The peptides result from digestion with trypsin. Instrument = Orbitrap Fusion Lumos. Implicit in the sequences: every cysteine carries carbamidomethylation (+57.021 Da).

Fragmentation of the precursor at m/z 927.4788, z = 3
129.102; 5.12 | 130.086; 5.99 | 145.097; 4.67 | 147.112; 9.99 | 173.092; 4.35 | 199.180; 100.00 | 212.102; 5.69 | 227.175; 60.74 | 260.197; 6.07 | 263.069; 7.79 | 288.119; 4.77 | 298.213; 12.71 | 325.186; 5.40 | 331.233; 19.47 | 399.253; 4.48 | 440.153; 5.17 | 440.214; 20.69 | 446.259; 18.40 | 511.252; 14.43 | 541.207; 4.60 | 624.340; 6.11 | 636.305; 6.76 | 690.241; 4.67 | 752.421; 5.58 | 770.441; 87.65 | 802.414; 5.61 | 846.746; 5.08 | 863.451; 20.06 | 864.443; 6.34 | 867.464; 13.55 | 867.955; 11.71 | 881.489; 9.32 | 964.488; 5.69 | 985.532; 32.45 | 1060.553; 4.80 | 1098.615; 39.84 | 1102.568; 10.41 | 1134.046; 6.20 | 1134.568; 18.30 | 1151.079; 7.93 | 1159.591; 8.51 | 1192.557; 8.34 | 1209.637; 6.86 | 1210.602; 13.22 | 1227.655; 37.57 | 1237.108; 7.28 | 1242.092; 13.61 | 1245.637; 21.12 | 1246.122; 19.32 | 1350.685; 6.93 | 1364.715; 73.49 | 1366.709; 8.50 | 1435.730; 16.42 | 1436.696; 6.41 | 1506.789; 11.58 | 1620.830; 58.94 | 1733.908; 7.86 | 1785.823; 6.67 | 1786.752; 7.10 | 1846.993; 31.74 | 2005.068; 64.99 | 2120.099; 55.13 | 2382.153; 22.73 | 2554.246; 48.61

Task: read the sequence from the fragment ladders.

Neutral precursor mass: 2779.415 Da, from m/z 927.4788 at charge 3+.

y ions in order from the C-terminus, measured from water plus a proton (19.018):
y1 147.112: +128.094 = K
y2 260.197: +113.085 = L/I
y3 331.233: +71.036 = A
y4 446.259: +115.026 = D
y(n) 770.441: +324.182 = a gap of unknown composition
y(n) 985.532: +215.091 = maybe N + T, or Q + S; order not shown
y(n) 1098.615: +113.083 = L/I
y(n) 1227.655: +129.040 = E
y(n) 1364.715: +137.060 = H
y(n) 1506.789: +142.074 = perhaps A + A
y(n) 1620.830: +114.041 = N
y(n) 1733.908: +113.078 = L/I
y(n) 1846.993: +113.085 = L/I
y(n) 2005.068: +158.075 = maybe A + S, or G + T; order not shown
y(n) 2120.099: +115.031 = D
y(n) 2382.153: +262.054 = maybe D + M(+15.99); order not shown
y(n) 2554.246: +172.093 = maybe A + T; order not shown
Beyond the last y ion, up to the whole peptide (MH+): 226.18 = perhaps L/I + L/I

b ions read from the N-terminal end; the starting point is a proton (1.007):
b2 227.175: +226.168 = perhaps L/I + L/I
b3 298.213: +71.038 = A

Joining the ladders at b 298.213 and y 2382.153: 101.06 = T

Combined: [226.168 Da]AT[262.054 Da]D[158.075 Da]LLN[142.074 Da]HEL[215.091 Da][324.182 Da]DALK. These steps give only the mass of each gap. Any L could be I.

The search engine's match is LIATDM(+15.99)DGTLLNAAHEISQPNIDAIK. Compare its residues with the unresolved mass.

- LI: calculated 226.168, observed 226.168
- DM(+15.99): calculated 262.062, observed 262.054
- GT: calculated 158.069, observed 158.075
- AA: calculated 142.074, observed 142.074
- SQ: calculated 215.091, observed 215.091
- PNI: calculated 324.180, observed 324.182
The peptide's calculated mass is 2779.406 Da.

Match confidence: 0.99
Identified fragments:
y(1)-H2O 129.102
y(1)-NH3 130.086
internal AT-CO 145.097
y(1) 147.112
internal AT 173.092
a(2) 199.180
internal PN 212.102
b(2) 227.175
y(2) 260.197
internal DM(+15.99) 263.069
internal ATD 288.119
b(3) 298.213
internal PNI 325.186
y(3) 331.233
internal PNID 440.214
y(4) 446.259
internal PNIDA 511.252
y(7)-H2O 752.421
y(7) 770.441
y(15)-NH3^2 802.414
y(16)^2 867.464
y(9) 985.532
y(20)^2 1060.553
y(10) 1098.615
y(11)-H2O 1209.637
y(11) 1227.655
y(23)^2 1242.092
y(12) 1364.715
y(14) 1506.789
y(15) 1620.830
y(16) 1733.908
y(17) 1846.993
y(19) 2005.068
y(20) 2120.099
y(22) 2382.153
y(24) 2554.246